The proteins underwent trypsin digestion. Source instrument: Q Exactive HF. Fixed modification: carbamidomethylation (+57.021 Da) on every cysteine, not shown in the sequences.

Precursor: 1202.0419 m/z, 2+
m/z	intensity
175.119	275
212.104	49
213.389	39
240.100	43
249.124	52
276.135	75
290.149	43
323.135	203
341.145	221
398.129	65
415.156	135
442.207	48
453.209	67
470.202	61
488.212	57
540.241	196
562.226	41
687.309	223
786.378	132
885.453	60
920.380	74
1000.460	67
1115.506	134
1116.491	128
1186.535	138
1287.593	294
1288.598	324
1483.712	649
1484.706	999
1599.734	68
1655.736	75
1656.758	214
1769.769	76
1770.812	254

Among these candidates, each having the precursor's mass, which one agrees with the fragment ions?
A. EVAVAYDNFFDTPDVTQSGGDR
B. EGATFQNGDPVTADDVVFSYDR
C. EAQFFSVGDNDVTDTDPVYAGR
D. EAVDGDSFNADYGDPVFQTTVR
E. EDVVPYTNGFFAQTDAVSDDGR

Result: B, EGATFQNGDPVTADDVVFSYDR.

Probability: 99%
Peak assignments: 175.119 is y1, 240.100 is b3-H2O, 249.124 is internal TF, 276.135 is internal FQ, 290.149 is y2, 341.145 is b4-H2O, 415.156 is internal QNGD, 453.209 is y3, 488.212 is b5-H2O, 540.241 is y4, 687.309 is y5, 786.378 is y6, 885.453 is y7, 920.380 is b9, 1000.460 is y8, 1115.506 is y9, 1116.491 is b11, 1186.535 is y10, 1287.593 is y11, 1288.598 is b13, 1483.712 is y13, 1484.706 is y13 iso1, 1655.736 is y15, 1769.769 is y16